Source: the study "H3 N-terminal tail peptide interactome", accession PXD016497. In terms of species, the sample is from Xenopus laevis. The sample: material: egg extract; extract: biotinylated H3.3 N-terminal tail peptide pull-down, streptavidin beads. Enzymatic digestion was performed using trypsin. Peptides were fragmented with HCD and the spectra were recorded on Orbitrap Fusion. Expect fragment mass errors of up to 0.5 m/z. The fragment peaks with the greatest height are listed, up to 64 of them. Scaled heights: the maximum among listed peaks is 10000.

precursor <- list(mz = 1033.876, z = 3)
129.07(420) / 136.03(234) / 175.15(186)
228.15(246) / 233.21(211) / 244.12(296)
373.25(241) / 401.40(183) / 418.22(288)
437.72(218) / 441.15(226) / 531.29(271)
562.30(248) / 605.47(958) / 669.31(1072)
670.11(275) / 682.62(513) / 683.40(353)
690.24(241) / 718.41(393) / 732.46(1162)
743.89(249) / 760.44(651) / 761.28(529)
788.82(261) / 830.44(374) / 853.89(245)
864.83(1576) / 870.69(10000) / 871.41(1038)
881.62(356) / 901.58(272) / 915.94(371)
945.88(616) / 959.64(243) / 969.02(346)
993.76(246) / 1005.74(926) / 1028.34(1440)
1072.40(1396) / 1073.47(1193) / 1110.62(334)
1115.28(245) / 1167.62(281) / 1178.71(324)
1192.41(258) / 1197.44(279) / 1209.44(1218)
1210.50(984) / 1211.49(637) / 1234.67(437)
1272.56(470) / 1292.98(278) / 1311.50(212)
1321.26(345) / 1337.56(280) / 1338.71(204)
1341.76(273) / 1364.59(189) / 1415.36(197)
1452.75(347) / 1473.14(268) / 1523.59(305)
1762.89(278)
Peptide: FIDDPRHIEIQVLADKHGNALWLNER (almost certain)
Modifications: none
Intensity explained: 65%
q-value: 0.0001
Species: Xenopus laevis
Measured neutral mass: 3098.606 Da
Order taken from the database: F1-D4, P5-R6, I8-E9, I10-Q11, G18-N19, L21-W22, N24-E25
Matched peaks:
175.15,y1
418.22,y3
531.29,y4
830.44,y6
901.58,y7
1072.40,y9
1209.44,y10
605.47,y10^2+
1337.56,y11
669.31,y11^2+
1452.75,y12
1523.59,y13
1178.71,y20^2+
870.69,y22^3+
441.15,b7^2+
562.30,b9^2+
1364.59,b11
732.46,b12^2+
788.82,b13^2+
1762.89,b15
945.88,b16^2+
1341.76,b23^2+
1005.74,b17-H2O^2+
233.21,a2
864.83,y22-H2O^3+ or y22-NH3^3+
1073.47,y9 isotope
1210.50,y10 isotope
1338.71,y11 isotope